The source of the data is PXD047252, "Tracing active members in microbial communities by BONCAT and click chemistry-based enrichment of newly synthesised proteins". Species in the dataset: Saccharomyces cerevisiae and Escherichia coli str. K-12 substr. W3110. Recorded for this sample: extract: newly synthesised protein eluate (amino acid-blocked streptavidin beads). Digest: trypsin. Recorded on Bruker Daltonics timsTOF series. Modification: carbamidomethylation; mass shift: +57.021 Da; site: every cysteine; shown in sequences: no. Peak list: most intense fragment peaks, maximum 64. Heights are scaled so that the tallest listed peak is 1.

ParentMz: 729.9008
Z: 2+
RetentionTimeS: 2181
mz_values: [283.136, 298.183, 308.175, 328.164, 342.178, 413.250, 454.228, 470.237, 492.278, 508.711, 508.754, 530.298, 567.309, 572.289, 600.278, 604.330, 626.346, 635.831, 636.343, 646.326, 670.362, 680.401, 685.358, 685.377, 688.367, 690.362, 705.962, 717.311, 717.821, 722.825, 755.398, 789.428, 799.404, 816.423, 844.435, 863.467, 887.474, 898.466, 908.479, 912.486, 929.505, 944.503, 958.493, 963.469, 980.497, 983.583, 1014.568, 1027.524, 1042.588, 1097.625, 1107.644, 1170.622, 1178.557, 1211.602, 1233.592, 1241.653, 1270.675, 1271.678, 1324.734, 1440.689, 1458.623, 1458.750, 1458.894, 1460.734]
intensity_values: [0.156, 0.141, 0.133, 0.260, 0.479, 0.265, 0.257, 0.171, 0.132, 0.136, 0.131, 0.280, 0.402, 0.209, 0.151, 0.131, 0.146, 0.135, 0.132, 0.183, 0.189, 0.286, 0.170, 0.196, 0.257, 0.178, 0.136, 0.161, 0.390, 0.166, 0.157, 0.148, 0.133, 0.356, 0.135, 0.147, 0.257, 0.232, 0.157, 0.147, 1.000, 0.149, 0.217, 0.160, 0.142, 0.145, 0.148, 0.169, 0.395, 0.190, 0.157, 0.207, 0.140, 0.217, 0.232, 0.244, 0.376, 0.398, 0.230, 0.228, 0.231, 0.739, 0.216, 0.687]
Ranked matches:
  AKYPDLQIIGGNVA - 85%
PTMs: none; Monoisotopic mass: 1457.7878 Da; Precursor error: -0.5 ppm; Cleavages seen: 6 of 13; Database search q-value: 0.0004; Protein: Inosine-5'-monophosphate dehydrogenase (guaB, P0ADG8); Organism: Escherichia coli; Residues whose order the peaks leave open: A1-L6, G10-N12
Fragment annotation: 328.164 is int. GGNV, 342.178 is y4-H2O, 454.228 is int. PDLQ, 530.298 is y6, 567.309 is int. PDLQI, 626.346 is y7-NH3, 635.831 is b12++, 670.362 is b6-H2O, 680.401 is int. PDLQII, 685.377 is b13++, 688.367 is b6, 799.404 is b7-NH3, 816.423 is b7, 912.486 is b8-NH3, 929.505 is b8, 1042.588 is b9, 1241.653 is y12-H2O, 1270.675 is b12, 1271.678 is b12 isotope